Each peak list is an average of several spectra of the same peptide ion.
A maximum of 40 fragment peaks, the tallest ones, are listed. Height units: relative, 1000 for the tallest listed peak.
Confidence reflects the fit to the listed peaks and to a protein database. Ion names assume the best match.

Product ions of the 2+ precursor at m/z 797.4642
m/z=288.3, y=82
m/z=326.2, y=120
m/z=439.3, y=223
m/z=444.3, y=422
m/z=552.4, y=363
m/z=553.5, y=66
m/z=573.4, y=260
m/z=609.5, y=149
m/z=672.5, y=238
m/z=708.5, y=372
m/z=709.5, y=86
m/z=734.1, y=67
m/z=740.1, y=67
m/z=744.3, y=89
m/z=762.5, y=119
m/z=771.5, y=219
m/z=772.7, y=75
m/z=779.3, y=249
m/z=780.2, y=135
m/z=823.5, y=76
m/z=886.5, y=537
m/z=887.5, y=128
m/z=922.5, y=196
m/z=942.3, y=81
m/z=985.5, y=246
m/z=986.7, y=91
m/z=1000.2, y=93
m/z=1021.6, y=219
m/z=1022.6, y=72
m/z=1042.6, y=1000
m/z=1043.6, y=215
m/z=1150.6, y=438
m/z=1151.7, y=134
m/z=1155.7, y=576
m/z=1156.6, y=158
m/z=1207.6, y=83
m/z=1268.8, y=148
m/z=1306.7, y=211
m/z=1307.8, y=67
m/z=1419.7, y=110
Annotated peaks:
m/z 288.3: y(2) +LR
m/z 444.3: y(4) +GV
m/z 573.4: y(5) +E
m/z 672.5: y(6) +V
m/z 771.5: y(7) +V
m/z 886.5: y(8) +D
m/z 985.5: y(9) +V
m/z 1042.6: y(10) +G
m/z 1155.7: y(11) +L
m/z 1268.8: y(12) +I
m/z 740.1: y(14)^2+ +PI
m/z 326.2: b(3) +DPI
m/z 439.3: b(4) +I
m/z 552.4: b(5) +L
m/z 609.5: b(6) +G
m/z 708.5: b(7) +V
m/z 823.5: b(8) +D
m/z 922.5: b(9) +V
m/z 1021.6: b(10) +V
m/z 1150.6: b(11) +E
m/z 1207.6: b(12) +G
m/z 1306.7: b(13) +V
m/z 1419.7: b(14) +L
m/z 553.5: b(5) isotope
m/z 709.5: b(7) isotope
m/z 887.5: y(8) isotope
m/z 1022.6: b(10) isotope
m/z 1043.6: y(10) isotope
m/z 1151.7: b(11) isotope
m/z 1156.6: y(11) isotope
m/z 1307.8: b(13) isotope
Call: DPIILGVDVVEGVLR - 99%
PTMs: none | Formula: C72H124N18O22 | Theoretical neutral mass: 1592.9138 Da | Bond coverage: 13 of 14

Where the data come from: Taxonomy: Schizosaccharomyces pombe. Fragmentation mode: CID. MS2 resolution: low (0.5 m/z tolerance).